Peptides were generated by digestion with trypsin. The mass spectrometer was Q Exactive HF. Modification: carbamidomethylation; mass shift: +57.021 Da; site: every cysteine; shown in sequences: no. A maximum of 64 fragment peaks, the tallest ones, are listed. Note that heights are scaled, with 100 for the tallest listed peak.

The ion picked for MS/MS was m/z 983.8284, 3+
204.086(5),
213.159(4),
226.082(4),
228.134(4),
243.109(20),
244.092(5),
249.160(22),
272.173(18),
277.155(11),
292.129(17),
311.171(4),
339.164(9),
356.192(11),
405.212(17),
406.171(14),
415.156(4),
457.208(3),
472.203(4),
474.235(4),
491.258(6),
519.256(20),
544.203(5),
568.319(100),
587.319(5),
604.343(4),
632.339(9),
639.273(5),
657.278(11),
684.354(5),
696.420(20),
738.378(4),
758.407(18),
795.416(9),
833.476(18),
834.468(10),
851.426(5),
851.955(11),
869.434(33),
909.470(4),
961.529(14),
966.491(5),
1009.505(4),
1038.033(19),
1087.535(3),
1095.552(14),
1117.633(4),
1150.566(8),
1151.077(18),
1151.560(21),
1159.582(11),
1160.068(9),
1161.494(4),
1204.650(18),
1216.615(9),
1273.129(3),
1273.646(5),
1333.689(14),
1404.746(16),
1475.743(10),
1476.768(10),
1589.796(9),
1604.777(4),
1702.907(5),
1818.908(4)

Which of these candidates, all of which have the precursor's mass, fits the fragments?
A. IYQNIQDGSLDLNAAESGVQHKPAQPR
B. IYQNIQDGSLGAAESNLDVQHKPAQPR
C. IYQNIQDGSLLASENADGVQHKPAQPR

Candidate A.

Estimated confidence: 99%
Ion assignments: y2 272.17 | y5 568.32 | y6 696.42 | y7 833.48 | y8 961.53 | y10 1117.63 | y11 1204.65 | y12 1333.69 | y13 1404.75 | y14 1475.74 | y14^2 738.38 | y15 1589.80 | y15^2 795.42 | y16 1702.91 | y16^2 851.96 | y17^2 909.47 | y19^2 1009.51 | y20^2 1038.03 | y21^2 1095.55 | y22^2 1159.58 | y24^2 1273.13 | b2 277.16 | b3 405.21 | b4 519.26 | b5 632.34 | y22-18^2 1150.57 | y22-17^2 1151.08 | a2 249.16 | a4 491.26 | a5 604.34 | int NI 228.13 | int QN 243.11 | int QD 244.09 | int YQ 292.13 | int QNI 356.19 | int YQN 406.17